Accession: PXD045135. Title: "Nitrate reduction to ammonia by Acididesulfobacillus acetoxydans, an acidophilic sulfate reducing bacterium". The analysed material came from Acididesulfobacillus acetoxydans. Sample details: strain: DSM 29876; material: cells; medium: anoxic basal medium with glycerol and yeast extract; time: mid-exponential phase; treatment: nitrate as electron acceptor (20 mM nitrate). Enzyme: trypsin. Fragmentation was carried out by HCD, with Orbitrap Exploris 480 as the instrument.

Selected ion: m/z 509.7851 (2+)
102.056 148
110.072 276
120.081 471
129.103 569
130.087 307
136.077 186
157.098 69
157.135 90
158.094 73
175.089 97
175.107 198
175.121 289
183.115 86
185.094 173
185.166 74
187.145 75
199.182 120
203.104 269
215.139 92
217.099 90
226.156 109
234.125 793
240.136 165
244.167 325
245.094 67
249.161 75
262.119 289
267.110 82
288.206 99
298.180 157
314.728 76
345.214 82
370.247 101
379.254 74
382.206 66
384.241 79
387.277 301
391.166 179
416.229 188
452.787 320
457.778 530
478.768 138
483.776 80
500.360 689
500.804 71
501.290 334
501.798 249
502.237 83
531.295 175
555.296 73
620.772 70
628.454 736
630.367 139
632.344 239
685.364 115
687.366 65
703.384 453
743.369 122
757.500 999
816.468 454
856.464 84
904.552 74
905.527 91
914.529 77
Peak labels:
244.167 y2
345.214 y3
531.295 y4
632.344 y5
703.384 y6
816.468 y7
203.104 b2
129.103 y1-H2O
130.087 y1-NH3
226.156 y2-H2O
685.364 y6-H2O
185.094 b2-H2O
298.180 b3-H2O
175.107 a2
Assignment: TTLATWTPK (prob. 0.99)
PTMs: none
Elemental formula: C47H75N11O14
Theoretical neutral mass: 1017.5495 Da
Explained intensity: 27%
Bond coverage: 6 of 8
Protein's organism: Acididesulfobacillus acetoxydans
Observed mass: 1017.556 Da
Order not fixed by the main ion series: P8-K9
Likely also present: NFEKLVLR, 2+, precursor 509.81. Ions: y1 175.121, b2 262.119, y2 288.206, b3 391.166, y4 500.360, y5 628.454, y6 757.500